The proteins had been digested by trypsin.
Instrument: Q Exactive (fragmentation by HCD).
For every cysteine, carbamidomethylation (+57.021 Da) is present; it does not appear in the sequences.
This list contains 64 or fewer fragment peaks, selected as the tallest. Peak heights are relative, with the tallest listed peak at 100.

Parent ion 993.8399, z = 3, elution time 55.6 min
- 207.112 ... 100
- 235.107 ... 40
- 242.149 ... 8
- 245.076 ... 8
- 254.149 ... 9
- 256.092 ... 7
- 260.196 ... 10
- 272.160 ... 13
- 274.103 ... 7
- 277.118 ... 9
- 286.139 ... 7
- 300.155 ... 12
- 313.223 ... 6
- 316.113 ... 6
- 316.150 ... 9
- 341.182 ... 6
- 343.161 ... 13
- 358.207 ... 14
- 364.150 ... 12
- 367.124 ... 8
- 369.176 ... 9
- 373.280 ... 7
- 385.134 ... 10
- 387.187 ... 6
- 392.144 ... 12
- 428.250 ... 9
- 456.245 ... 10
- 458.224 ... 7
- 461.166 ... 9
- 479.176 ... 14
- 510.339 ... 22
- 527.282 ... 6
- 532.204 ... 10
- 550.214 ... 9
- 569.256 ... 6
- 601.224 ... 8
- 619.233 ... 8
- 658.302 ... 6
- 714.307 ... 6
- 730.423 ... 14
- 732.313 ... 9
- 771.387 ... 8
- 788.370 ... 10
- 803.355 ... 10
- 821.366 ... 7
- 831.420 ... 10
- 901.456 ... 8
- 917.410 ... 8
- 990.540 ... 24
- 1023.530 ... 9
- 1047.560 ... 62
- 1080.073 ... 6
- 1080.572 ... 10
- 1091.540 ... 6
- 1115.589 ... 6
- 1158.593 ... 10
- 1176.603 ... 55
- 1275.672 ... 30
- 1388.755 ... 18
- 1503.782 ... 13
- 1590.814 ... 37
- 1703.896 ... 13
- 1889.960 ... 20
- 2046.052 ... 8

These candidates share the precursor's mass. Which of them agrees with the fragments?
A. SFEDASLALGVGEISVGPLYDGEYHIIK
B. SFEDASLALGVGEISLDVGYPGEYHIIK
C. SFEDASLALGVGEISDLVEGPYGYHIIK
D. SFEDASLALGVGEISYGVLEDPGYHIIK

Candidate C: SFEDASLALGVGEISDLVEGPYGYHIIK.

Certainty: almost certain
Matched peaks: 207.11 a2, 1047.56 y9, 1176.60 y10, 235.11 b2, 1590.81 y14, 1275.67 y11, 990.54 y8, 510.34 y4, 1889.96 y17, 1388.76 y12, 479.18 b4, 730.42 y6, 343.16 internal-GVGE, 1703.90 y15, 272.16 internal-ASL, 1503.78 y13, 300.16 internal-GEI, 392.14 internal-FED, 364.15 b3, 532.20 b5-H2O, 1158.59 y10-H2O, 260.20 y2, 803.36 b8-H2O, 1080.57 y20(2+) 13C, 1023.53 y19(2+), 550.21 b5, 316.15 internal-ISD, 254.15 internal-ASL-H2O, 277.12 internal-FE, 732.31 b7-H2O, 461.17 b4-H2O, 242.15 internal-ALG, 2046.05 y19, 619.23 b6-H2O, 245.08 internal-ED, 286.14 internal-VGE, 256.09 internal-DAS-H2O, 373.28 y3, 821.37 b8, 274.10 internal-DAS, 316.11 internal-EDA, 1115.59 y21(2+), 1080.07 y20(2+), 387.19 internal-DASL